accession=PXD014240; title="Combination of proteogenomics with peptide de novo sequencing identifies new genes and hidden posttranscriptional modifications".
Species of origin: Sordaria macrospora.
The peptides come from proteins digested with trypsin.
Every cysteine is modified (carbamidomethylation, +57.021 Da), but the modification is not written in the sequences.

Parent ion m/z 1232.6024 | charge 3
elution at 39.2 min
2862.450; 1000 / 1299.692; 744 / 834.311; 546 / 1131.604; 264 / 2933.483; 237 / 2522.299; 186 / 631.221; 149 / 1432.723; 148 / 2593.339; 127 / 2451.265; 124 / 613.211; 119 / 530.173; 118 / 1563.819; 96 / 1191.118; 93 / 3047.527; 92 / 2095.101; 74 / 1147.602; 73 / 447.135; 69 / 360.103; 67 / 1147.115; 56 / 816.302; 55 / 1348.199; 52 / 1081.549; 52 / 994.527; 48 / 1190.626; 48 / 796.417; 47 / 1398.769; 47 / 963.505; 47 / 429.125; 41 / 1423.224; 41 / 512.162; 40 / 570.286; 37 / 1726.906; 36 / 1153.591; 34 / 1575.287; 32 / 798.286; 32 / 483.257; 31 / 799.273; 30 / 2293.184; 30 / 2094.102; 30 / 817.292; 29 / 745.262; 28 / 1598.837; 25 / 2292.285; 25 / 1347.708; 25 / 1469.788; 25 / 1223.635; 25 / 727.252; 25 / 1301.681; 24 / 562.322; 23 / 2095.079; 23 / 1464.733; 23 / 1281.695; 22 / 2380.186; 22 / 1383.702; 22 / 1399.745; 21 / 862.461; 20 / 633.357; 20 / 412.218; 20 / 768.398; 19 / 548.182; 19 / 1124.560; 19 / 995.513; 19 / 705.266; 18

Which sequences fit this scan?
- (ac)-SDDSTTNAPATAAASPTPAAEKEAVPAPATTQAGETKK	almost certain

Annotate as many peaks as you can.
m/z 360.10: b(3)
m/z 412.22: internal-PATAA
m/z 429.13: b(4)-H2O
m/z 447.14: b(4)
m/z 483.26: internal-PATAAA
m/z 530.17: b(5)-H2O
m/z 548.18: b(5)
m/z 562.32: y(5)
m/z 570.29: internal-PATTQA
m/z 631.22: b(6)-H2O
m/z 633.36: y(6)
m/z 745.26: b(7)-H2O
m/z 816.30: b(8)-H2O
m/z 817.29: b(8)-NH3
m/z 834.31: b(8)
m/z 862.46: y(8)
m/z 963.51: y(9)
m/z 1131.60: y(11)
m/z 1147.12: y(23)++
m/z 1190.63: y(24)++
m/z 1191.12: y(24)++ isotope
m/z 1281.70: y(13)-H2O
m/z 1299.69: y(13)
m/z 1347.71: y(28)++
m/z 1348.20: y(28)++ isotope
m/z 1398.77: y(14)
m/z 1423.22: y(30)-NH3++
m/z 1469.79: y(15)
m/z 1598.84: y(16)
m/z 1726.91: y(17)
m/z 2095.10: y(21)
m/z 2293.18: y(23)
m/z 2451.27: y(25)
m/z 2522.30: y(26)
m/z 2593.34: y(27)
m/z 2862.45: y(30)
m/z 2933.48: y(31)
m/z 3047.53: y(32)

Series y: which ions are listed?
y5, y6, y8, y9, y11, y13, y14, y15, y16, y17, y21, y23, y24, y25, y26, y27, y28, y30, y31 and y32.

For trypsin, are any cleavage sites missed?
The enzyme failed to cut after K22 and K37, giving a count of 2.

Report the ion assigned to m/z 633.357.
Peak at m/z 633.357, assigned y(6): the last 6 residues (AGETKK), charge 1+.